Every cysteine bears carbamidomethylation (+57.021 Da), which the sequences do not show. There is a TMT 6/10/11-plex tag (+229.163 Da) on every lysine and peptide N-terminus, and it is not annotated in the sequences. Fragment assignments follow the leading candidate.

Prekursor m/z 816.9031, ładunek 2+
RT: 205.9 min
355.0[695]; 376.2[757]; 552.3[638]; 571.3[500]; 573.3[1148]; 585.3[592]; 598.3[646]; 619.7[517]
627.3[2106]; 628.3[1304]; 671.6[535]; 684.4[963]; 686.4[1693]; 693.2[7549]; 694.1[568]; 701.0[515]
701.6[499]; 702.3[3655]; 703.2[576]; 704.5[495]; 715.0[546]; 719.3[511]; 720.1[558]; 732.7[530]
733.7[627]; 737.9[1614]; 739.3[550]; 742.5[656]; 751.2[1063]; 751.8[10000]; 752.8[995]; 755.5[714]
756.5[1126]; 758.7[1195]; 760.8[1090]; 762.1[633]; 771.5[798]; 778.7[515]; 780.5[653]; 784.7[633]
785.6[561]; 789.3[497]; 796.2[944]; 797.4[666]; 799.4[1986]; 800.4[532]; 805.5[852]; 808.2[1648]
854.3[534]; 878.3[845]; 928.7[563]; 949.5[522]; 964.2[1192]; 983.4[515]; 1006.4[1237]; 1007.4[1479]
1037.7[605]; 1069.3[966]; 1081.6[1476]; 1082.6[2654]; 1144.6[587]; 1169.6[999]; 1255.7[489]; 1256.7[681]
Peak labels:
y5: 552.3
y7 +EV: 780.5
y9 +PE: 1006.4
y10 +Y: 1169.6
b3 +SFY: 627.3
b7: 1081.6
b9 +SS: 1255.7
precursor-H2O^2: 808.2
Match: SFYPEEVSSM(+15.99)VL (confidence 70%)

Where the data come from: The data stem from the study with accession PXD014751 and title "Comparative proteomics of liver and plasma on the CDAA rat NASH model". The biological source of the sample is Rattus norvegicus. Recorded for this sample: strain: Han Wistar (RjHan:WI); time: 12 weeks on diet; diet: CDAA and CSAA animals mixed in one TMT plex. Digestion enzyme: trypsin. Fragmentation by CID; spectra measured on Orbitrap Fusion Lumos. MS2 resolution: low (0.5 m/z tolerance).